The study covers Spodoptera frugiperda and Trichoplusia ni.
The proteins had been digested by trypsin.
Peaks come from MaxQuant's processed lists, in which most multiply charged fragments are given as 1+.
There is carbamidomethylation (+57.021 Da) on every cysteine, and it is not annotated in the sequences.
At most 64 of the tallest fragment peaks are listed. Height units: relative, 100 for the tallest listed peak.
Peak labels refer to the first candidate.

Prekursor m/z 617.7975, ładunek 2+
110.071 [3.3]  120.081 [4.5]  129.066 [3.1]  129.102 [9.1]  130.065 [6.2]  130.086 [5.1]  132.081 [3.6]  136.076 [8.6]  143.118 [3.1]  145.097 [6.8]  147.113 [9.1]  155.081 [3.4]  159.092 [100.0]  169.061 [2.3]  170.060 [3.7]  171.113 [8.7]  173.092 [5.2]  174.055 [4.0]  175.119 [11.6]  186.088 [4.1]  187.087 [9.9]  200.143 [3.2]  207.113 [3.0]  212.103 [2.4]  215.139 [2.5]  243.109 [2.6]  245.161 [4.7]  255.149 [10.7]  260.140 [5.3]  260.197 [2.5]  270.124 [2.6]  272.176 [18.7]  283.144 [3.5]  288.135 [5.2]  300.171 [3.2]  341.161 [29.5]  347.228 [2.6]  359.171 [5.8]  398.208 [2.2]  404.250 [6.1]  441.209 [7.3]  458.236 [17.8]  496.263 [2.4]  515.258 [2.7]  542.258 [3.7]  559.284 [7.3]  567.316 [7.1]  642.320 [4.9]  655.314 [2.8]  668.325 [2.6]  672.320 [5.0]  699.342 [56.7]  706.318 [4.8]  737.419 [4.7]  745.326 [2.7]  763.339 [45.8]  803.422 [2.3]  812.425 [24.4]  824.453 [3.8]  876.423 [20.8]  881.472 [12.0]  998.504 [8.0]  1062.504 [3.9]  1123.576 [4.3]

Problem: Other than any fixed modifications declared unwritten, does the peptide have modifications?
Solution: Yes (oxidation on M6).

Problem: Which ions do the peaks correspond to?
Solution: 143.118 is LG-CO internal; 145.097 is a2; 155.081 is b2-H2O; 159.092 is imm(W); 171.113 is LG internal; 173.092 is b2; 175.119 is y1; 260.140 is TW-CO internal; 270.124 is TW-H2O internal; 272.176 is WL-CO internal; 288.135 is TW internal; 300.171 is WL internal; 341.161 is b3-H2O; 359.171 is b3; 441.209 is y4-NH3; 458.236 is y4; 542.258 is y5-NH3; 559.284 is y5; 642.320 is y6-CH4SO; 699.342 is y7-CH4SO; 706.318 is y6; 745.326 is y7-H2O; 763.339 is y7; 812.425 is y8-CH4SO; 876.423 is y8; 998.504 is y9-CH4SO; 1062.504 is y9

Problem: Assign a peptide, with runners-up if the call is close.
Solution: {"ATWLGM(ox)TPGER": 0.99}

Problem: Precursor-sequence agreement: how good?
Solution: The computed m/z is 617.7979; the error is therefore -0.6 ppm.

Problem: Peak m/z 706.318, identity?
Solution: The identity of the m/z 706.318 peak is y6: the last 6 residues (MTPGER), charge 1+.